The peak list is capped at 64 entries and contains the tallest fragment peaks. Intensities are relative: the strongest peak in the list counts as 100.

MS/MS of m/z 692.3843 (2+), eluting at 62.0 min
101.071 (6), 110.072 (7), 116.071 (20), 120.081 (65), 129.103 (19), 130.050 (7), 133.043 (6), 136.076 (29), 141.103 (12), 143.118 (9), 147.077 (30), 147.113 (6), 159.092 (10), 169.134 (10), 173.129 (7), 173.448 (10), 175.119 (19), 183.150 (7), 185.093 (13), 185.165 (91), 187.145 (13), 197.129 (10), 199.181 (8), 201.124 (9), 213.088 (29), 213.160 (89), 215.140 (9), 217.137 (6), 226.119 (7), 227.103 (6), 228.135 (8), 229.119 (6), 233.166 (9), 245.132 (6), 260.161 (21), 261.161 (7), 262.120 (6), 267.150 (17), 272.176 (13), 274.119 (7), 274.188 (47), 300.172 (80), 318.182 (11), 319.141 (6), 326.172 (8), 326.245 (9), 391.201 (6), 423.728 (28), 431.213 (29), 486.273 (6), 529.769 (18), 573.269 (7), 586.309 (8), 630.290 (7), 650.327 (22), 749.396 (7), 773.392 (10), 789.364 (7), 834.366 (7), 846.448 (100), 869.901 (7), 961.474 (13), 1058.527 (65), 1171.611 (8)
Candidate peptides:
* VILPDPVFNDVR [almost certain, 99%]
PTMs: none
Theoretical neutral mass: 1382.7558 Da
Mass error: -1.3 ppm
Share of listed intensity explained: 57%
Bond coverage: 8 of 11
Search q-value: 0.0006
Observed mass: 1382.754 Da
Residues whose order the peaks leave open: V1-I2, F8-D10
Ion assignments: y1 at 175.119, y2 at 274.188, y5 at 650.327, y6 at 749.396, y7 at 846.448, y7 2+ at 423.728, y8 at 961.474, y9 at 1058.527, y9 2+ at 529.769, y10 at 1171.611, y10 2+ at 586.309, b2 at 213.160, b3 at 326.245, a2 at 185.165, internal PV-CO at 169.134, internal PD-CO at 185.093, internal PV at 197.129, internal PD at 213.088, internal FN at 262.120, internal LPD at 326.172, internal PVFND at 573.269, immonium F at 120.081

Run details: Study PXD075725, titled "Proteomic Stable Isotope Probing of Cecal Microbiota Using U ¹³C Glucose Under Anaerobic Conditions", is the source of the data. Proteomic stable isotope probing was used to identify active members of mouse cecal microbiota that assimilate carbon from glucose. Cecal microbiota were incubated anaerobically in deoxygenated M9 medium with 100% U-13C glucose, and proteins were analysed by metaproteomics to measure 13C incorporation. Recorded for this sample: organism: mouse cecal microbiota; treatment: 100% U-13C glucose labelling; medium: deoxygenated M9 medium with 0.3 g/L sodium thioglycolate; setting: anaerobic incubation. Digestion of the proteins employed trypsin. Instrument used: Orbitrap Fusion Lumos. Fragmentation used: HCD.